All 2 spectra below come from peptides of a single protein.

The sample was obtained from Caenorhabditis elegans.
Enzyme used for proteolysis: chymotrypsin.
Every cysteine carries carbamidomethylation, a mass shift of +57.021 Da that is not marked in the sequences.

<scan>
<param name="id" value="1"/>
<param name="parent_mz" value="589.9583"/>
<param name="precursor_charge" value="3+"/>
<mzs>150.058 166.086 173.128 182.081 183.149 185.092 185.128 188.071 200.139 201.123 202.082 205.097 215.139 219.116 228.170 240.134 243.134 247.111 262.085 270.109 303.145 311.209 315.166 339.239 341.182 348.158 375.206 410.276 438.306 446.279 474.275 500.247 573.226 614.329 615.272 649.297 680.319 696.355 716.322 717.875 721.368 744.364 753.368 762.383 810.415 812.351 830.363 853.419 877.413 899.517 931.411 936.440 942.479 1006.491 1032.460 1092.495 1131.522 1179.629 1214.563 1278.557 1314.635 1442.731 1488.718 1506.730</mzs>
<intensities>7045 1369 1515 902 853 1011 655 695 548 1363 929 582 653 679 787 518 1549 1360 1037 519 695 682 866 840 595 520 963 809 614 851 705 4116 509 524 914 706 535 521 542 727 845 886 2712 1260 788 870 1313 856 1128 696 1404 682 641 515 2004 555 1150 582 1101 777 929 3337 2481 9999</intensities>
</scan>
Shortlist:
1. KVM(ox)VTTGGTDLRDDIM - 99%
Annotated peaks: 150.058 [y1], 228.170 [b2], 311.209 [b3-CH4SO], 348.158 [internal M(ox)VT], 375.206 [b3], 410.276 [b4-CH4SO], 446.279 [a4], 474.275 [b4], 500.247 [internal DLRD], 649.297 [y5], 744.364 [y6-H2O], 753.368 [b14 2+], 762.383 [y6], 877.413 [y7], 1006.491 [b10], 1092.495 [y10], 1488.718 [b14-NH3]

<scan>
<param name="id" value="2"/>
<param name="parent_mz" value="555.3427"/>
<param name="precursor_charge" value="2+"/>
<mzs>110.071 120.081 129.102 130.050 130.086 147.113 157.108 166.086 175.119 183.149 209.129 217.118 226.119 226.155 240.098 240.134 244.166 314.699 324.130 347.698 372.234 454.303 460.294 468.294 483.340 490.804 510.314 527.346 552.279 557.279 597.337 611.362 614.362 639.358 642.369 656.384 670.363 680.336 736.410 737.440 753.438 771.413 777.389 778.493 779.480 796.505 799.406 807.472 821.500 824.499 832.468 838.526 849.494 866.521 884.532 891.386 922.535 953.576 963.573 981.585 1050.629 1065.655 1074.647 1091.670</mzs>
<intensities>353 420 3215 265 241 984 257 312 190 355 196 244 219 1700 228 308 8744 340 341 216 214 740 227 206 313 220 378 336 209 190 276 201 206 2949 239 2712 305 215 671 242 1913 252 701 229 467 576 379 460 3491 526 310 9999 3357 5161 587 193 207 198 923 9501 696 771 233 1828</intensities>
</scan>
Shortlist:
1. RTRIEPIPK - 99%
Annotated peaks: 129.102 [y1-H2O], 130.086 [y1-NH3], 147.113 [y1], 226.155 [y2-H2O], 244.166 [y2], 454.303 [y4], 510.314 [b4-NH3], 527.346 [b4], 639.358 [b5-NH3], 656.384 [b5], 736.410 [b6-NH3], 753.438 [b6], 838.526 [a7], 849.494 [b7-NH3], 866.521 [b7], 953.576 [y8], 963.573 [b8]

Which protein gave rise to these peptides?
ATP-dependent RNA helicase cgh-1 (cgh-1, Q95YF3).

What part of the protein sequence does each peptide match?
KVMVTTGGTDLRDDIM (141-156), RTRIEPIPK (400-408).

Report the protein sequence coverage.
The sequence coverage is 25 of 430 residues, equal to 6%.